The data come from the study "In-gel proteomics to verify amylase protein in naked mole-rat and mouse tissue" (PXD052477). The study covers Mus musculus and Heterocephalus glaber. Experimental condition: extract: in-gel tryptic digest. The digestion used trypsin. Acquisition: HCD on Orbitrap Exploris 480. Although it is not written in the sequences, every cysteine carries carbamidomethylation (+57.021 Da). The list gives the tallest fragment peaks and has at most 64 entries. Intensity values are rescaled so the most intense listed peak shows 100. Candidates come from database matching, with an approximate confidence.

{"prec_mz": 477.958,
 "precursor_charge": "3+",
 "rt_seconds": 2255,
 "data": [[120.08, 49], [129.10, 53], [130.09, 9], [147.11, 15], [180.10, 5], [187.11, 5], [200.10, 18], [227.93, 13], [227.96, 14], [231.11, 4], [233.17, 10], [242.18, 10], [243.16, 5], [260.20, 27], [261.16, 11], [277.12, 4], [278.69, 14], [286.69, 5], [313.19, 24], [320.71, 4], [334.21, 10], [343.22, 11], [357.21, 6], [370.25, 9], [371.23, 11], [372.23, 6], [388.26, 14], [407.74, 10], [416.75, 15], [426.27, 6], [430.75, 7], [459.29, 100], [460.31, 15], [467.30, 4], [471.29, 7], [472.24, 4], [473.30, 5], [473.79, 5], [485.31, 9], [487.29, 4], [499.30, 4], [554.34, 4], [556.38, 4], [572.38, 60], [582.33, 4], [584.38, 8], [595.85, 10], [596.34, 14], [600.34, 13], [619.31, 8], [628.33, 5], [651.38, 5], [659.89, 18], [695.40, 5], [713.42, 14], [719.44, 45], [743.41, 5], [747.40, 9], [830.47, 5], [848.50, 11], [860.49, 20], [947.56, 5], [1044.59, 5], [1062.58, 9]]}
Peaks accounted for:
147.11: y1+ +K
260.20: y2+ +L
388.26: y3+ +Q
459.29: y4+ +A
572.38: y5+ +L
286.69: y5++
719.44: y6+ +F
848.50: y7+ +E
947.56: y8+ +V
1062.58: y9+ +D
595.85: y10++ +K
659.89: y11++ +K
242.18: b2+ +LK
485.31: b4+ +KD
243.16: b4++
584.38: b5+ +V
713.42: b6+ +E
357.21: b6++
860.49: b7+ +F
430.75: b7++
487.29: b8++ +L
129.10: y1-H2O+
130.09: y1-NH3+
370.25: y3-H2O+
371.23: y3-NH3+
830.47: y7-H2O+
651.38: y11-NH3++
467.30: b4-H2O+
695.40: b6-H2O+
556.38: a5+
200.10: internal-AQ
233.17: internal-FL-CO
261.16: internal-FL
277.12: internal-EF
313.19: internal-LAQ
372.23: internal-KKD
426.27: internal-LAQL
471.29: internal-KKDV
472.24: internal-KDVE
120.08: immonium F
596.34: y10++ M+1
Best candidate: LKKDVEFLAQLK
Confidence in the match: 99%
Elemental formula: C67H114N16O18
Cleavages seen: 11 of 11
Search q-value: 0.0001